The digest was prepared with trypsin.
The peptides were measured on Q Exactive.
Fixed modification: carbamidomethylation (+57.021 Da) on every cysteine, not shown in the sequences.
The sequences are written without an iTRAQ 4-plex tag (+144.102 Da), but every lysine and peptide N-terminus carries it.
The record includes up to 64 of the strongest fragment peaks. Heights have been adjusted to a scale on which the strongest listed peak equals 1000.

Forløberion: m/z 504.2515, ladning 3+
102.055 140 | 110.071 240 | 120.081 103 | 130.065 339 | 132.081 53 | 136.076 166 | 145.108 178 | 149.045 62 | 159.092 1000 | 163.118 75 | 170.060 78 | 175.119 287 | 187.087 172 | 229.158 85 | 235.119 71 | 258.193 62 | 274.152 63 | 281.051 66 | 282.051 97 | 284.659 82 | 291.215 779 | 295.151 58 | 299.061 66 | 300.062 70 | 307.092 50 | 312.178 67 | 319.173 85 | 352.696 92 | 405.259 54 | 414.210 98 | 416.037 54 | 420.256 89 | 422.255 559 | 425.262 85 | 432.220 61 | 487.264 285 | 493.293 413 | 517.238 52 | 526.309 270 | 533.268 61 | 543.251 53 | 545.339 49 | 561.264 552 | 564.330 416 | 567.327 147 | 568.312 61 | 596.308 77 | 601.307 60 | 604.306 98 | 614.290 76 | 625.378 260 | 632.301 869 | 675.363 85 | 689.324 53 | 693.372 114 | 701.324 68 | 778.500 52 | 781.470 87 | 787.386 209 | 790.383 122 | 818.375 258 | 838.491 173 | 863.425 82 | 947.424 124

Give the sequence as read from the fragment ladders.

Precursor neutral mass is 1509.733 Da (m/z 504.2515, charge state 3+).

y ions: C-terminus first, starting mass water plus a proton (19.018):
y1 291.215: +272.197 = K(+144.10)
y2 422.255: +131.040 = M
y3 493.293: +71.038 = A
y4 564.330: +71.037 = A
y5 693.372: +129.042 = E
From the final y ion to the whole peptide (MH+): 817.37 = an unresolved gap

b ladder, read from the N-terminal end, beginning with a proton (1.007):
b1 274.152: +273.145 = E with the terminal +144.10
b3 432.220: +158.068 = maybe A + S, or G + T; order not shown
b4 561.264: +129.044 = E
b5 632.301: +71.037 = A
b6 818.375: +186.074 = W
b7 947.424: +129.049 = E

Partial sequence: E[158.068 Da]EAWEAAMK.

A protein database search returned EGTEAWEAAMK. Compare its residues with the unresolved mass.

GT weighs 158.069, for the gap of 158.068.
Calculated mass 1509.738 Da; observed 1509.733 Da.

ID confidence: high
Assigned peaks: immonium E 102.055; cleaved tag 145.108; immonium W 159.092; b1 274.152; y1 291.215; b3-H2O 414.210; y2 422.255; b3 432.220; y3 493.293; a4 533.268; b4-H2O 543.251; b4 561.264; y4 564.330; a5 604.306; b5-H2O 614.290; b5 632.301; y5-H2O 675.363; y5 693.372; a6 790.383; b6 818.375; b7 947.424